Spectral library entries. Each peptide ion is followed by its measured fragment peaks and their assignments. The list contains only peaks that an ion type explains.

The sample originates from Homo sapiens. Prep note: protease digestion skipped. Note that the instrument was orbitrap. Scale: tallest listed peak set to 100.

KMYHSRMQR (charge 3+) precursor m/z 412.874
mz=136.076 | int=7 | assignment=Imm-Y
mz=157.109 | int=1 | assignment=y1-H2O+
mz=175.119 | int=12 | assignment=y1+
mz=243.117 | int=1 | assignment=b2-NH3+
mz=273.135 | int=2 | assignment=YH-CO internal
mz=301.128 | int=5 | assignment=YH internal
mz=303.178 | int=2 | assignment=y2+
mz=417.191 | int=1 | assignment=y3-NH3+
mz=432.171 | int=4 | assignment=MYH internal
mz=434.220 | int=4 | assignment=y3+
mz=480.236 | int=1 | assignment=y7-H2O++
mz=545.757 | int=3 | assignment=y8-H2O++
mz=573.296 | int=2 | assignment=y4-NH3+
mz=660.327 | int=24 | assignment=y5-NH3+
mz=677.355 | int=9 | assignment=y5+
mz=797.386 | int=41 | assignment=y6-NH3+
mz=814.412 | int=18 | assignment=y6+
mz=960.451 | int=14 | assignment=y7-NH3+
mz=977.476 | int=52 | assignment=y7+
mz=1091.494 | int=15 | assignment=y8-NH3+
mz=1108.517 | int=100 | assignment=y8+
Chance of being right: 0.99